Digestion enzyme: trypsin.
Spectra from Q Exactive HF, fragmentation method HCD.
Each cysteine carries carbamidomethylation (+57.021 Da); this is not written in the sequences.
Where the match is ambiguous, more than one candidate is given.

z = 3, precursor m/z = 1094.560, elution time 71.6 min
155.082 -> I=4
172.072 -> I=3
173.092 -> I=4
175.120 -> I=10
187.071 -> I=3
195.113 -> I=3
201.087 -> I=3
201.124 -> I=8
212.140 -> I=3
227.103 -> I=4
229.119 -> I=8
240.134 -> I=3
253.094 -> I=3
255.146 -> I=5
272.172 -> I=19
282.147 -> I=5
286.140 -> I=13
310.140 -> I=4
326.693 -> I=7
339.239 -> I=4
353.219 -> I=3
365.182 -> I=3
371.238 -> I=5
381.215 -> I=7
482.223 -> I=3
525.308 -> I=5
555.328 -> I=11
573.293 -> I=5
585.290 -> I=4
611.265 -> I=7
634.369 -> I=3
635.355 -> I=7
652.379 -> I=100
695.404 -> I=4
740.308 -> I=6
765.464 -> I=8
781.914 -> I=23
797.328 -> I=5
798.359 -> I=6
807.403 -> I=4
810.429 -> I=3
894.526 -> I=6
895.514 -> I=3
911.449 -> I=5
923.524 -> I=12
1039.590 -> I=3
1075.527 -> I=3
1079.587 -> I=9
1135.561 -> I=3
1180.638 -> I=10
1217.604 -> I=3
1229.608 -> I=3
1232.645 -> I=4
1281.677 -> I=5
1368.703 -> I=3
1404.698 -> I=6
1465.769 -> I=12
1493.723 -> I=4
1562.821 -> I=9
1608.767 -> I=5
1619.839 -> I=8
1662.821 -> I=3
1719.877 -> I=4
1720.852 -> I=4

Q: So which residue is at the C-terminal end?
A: The residue is arginine (R).

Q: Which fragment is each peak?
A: y1 +R 175.120 | y2 +P 272.172 | y3 +V 371.238 | y5 +PS 555.328 | y6 +P 652.379 | y6^2 326.693 | y7 +I 765.464 | y10 +GQE 1079.587 | y11 +T 1180.638 | y12 +T 1281.677 | y13 +S 1368.703 | y14 +P 1465.769 | y15 +P 1562.821 | y15^2 781.914 | y16 +G 1619.839 | b2 +DL 229.119 | b3 +G 286.140 | b6 +LGE 585.290 | b8 +KP 810.429 | b9 +L 923.524 | b12 +PPD 1232.645 | b16 1662.821 | y2-NH3 255.146 | y6-H2O 634.369 | y6-NH3 635.355 | y27-H2O^2 1404.698 | b4-H2O 381.215 | a2 201.124 | internal GP 155.082 | internal TA 173.092 | internal GE 187.071 | internal PP 195.113 | internal AE 201.087 | internal PPS 282.147 | internal PPD 310.140 | internal KPL 339.239 | internal PPDTA 482.223 | internal PPDTAE 611.265

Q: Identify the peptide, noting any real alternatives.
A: DLGLGEKPLPPDTAEEGPPSTTGQEIPPSVPR
Match confidence: 0.99